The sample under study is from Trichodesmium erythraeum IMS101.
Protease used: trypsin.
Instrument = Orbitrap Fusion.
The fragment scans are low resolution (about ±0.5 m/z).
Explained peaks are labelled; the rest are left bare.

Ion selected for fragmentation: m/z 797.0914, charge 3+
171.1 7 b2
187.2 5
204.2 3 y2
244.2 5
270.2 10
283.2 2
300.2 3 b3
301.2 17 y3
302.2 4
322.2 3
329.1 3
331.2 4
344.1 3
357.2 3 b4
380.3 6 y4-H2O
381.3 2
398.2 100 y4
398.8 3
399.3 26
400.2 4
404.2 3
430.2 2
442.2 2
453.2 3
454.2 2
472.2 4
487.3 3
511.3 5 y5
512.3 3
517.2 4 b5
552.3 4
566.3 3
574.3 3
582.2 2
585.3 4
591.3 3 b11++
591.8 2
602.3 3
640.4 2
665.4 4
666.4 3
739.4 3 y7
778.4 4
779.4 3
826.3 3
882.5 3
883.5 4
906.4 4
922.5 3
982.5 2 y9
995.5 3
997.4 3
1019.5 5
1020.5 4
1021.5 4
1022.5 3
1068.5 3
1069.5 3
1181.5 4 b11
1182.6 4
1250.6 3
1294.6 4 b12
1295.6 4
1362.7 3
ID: IGEGC[Carbamidomethyl]IVMLHALIQDVEIPPGK, 99%
Error: -0.9 ppm
Intensity explained: 46%
Bond coverage: 12 of 21
From protein: Carboxysome assembly protein CcmM (Tery_3849, Q10XY3)
Protein positions: 129-150
Taxon: Trichodesmium erythraeum
Measured neutral mass: 2388.252 Da
Order not shown by the fragments: I1-G2, I6-A11, Q14-D15, V16-E17, G21-K22